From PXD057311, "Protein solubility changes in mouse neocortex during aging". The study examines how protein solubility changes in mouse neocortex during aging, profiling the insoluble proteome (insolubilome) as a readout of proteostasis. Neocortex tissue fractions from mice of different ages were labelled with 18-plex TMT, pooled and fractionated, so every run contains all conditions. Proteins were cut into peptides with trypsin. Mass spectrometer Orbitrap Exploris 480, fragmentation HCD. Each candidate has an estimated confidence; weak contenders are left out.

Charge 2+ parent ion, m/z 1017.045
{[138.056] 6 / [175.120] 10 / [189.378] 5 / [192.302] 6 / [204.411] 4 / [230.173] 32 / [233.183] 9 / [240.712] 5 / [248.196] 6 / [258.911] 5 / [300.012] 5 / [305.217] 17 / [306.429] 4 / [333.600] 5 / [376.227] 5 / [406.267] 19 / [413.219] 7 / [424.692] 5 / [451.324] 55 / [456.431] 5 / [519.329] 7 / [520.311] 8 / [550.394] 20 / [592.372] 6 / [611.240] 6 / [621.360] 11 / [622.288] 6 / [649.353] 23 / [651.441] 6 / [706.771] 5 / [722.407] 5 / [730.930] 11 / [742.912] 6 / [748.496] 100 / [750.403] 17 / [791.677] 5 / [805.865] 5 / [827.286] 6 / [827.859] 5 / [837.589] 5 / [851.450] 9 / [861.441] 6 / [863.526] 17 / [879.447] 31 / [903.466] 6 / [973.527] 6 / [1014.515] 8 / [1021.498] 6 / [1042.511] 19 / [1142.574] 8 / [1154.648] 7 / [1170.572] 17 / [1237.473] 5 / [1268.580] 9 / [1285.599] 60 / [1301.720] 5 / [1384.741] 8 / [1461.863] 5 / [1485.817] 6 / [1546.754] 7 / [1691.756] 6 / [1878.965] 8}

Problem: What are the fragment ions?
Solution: 451.324 is y1, 550.394 is y2, 651.441 is y3, 748.496 is y4, 863.526 is y5, 1154.648 is y7, 1384.741 is y9, 406.267 is b1, 520.311 is b2, 649.353 is b3, 750.403 is b4, 879.447 is b5, 1042.511 is b6, 1170.572 is b7, 1285.599 is b8, 861.441 is b5-H2O, 1268.580 is b8-NH3, 621.360 is a3, 722.407 is a4, 851.450 is a5, 1014.515 is a6, 1142.574 is a7, 305.217 is tag ion

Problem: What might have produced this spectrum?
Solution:
  [TMTpro]-TNETEYQDPTVK[TMTpro]	99%

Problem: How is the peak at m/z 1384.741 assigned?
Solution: The peak at m/z 1384.741 is the ion y9, which here means the last 9 residues (TEYQDPTVK), charge 1+.

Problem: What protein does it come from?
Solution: Calcium uptake protein 2, mitochondrial (Micu2, Q8CD10), residues 212 to 223.

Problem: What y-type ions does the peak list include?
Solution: y1, y2, y3, y4, y5, y7 and y9.